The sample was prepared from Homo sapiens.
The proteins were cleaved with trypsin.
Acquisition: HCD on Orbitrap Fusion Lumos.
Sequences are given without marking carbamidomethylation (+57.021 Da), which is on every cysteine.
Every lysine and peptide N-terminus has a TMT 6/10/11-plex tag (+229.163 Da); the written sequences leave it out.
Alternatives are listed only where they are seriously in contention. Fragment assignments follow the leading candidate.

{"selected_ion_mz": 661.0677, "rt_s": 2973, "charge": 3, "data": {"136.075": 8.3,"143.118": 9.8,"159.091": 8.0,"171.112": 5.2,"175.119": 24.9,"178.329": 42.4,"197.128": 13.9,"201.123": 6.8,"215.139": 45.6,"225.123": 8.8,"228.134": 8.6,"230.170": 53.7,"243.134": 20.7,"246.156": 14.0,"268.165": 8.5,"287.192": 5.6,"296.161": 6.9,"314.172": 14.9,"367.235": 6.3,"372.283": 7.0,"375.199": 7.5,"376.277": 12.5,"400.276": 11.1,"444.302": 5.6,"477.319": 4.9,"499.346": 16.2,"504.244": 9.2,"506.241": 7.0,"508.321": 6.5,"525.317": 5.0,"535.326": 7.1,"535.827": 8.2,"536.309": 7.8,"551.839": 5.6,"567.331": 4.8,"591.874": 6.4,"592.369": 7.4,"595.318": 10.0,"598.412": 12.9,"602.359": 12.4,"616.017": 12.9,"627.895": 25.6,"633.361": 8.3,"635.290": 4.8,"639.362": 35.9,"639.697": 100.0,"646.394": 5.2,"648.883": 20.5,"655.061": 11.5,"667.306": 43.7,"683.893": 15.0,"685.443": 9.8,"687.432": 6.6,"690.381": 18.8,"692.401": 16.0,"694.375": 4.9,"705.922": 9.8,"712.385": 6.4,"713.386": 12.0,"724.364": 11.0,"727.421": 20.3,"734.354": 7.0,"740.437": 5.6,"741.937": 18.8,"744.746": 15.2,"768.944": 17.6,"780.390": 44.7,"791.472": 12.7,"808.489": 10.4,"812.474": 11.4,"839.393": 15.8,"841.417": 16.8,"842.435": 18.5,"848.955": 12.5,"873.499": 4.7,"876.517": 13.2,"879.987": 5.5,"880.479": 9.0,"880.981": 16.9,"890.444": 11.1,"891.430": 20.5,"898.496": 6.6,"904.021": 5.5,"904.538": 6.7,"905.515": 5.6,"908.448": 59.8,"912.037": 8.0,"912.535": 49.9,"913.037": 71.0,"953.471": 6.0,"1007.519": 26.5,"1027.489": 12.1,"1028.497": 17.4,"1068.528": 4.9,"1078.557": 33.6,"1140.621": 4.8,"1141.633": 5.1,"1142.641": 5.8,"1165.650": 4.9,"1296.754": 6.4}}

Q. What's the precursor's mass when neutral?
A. The neutral mass is 1980.181 Da, from (m/z − 1.00728) × 3.

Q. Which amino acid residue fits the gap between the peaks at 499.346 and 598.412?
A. A gap of 99.066 fits valine (V), residue mass 99.068.

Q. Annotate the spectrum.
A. 376.28 -> y(1) +K; 477.32 -> y(2) +T; 727.42 -> y(4) +YS; 842.44 -> y(5) +D; 1296.75 -> y(7) +PK; 648.88 -> y(7)(2+); 692.40 -> y(8)(2+) +S; 741.94 -> y(9)(2+) +V; 791.47 -> y(10)(2+) +V; 287.19 -> b(1) +G; 400.28 -> b(2) +L; 499.35 -> b(3) +V; 598.41 -> b(4) +V; 685.44 -> b(5) +S; 627.90 -> b(8)(2+) +PKD; 683.89 -> y(8)-NH3(2+); 372.28 -> a(2); 655.06 -> prec-H2O(3+); 136.08 -> Y immonium; 230.17 -> whole tag

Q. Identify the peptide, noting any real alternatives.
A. GLVVSPKDYSTK
Reliability: very strong, 99%

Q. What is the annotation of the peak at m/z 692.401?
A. It is y(8)(2+) at m/z 692.401: the last 8 residues (SPKDYSTK), charge 2+.

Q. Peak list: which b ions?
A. b1, b2, b3, b4, b5 and b8.